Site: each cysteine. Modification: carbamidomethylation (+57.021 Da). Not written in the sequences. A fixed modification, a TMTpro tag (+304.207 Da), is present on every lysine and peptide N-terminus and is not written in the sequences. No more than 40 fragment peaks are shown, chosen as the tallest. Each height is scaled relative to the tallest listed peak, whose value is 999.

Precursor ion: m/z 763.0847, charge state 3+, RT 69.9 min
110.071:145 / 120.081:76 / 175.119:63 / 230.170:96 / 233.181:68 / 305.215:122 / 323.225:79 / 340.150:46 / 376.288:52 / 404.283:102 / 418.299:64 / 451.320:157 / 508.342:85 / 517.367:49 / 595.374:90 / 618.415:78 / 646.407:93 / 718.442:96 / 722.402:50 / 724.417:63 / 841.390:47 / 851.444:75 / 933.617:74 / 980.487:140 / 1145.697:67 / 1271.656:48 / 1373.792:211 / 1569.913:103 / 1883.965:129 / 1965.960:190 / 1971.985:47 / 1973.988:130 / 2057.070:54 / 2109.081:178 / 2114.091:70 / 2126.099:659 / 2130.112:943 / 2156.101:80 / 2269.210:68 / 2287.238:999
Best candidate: VLEEQINEGEQQLK, carrying a sodium ion in place of a proton (+21.982 Da) at an undetermined site (0.40)
Assigned peaks:
110.071:145 [?] / 120.081:76 [?] / 175.119:63 [?] / 230.170:96 [?] / 233.181:68 [?] / 305.215:122 [tag ion] / 323.225:79 [?] / 340.150:46 [?] / 376.288:52 [a_1] / 404.283:102 [b_1] / 418.299:64 [?] / 451.320:157 [y_1] / 508.342:85 [?] / 517.367:49 [b_2] / 595.374:90 [?] / 618.415:78 [a_3] / 646.407:93 [b_3] / 718.442:96 [?] / 722.402:50 [?] / 724.417:63 [?] / 841.390:47 [?] / 851.444:75 [?] / 933.617:74 [?] / 980.487:140 [?] / 1145.697:67 [?] / 1271.656:48 [y_8] / 1373.792:211 [?] / 1569.913:103 [?] / 1883.965:129 [y_13] / 1965.960:190 [?] / 1971.985:47 [?] / 1973.988:130 [?] / 2057.070:54 [?] / 2109.081:178 [?] / 2114.091:70 [?] / 2126.099:659 [?] / 2130.112:943 [?] / 2156.101:80 [?] / 2269.210:68 [?] / 2287.238:999 [p]

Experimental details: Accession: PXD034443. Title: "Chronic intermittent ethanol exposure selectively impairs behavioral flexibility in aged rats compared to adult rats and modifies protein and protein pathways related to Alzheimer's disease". Material from Rattus norvegicus was analysed. Recorded for this sample: material: hippocampus; time: aged (70 weeks old at start); tmt mix: ethanol gavage and water gavage rats; fraction: 16. Protein digestion was performed with trypsin. MS used: Q Exactive HF.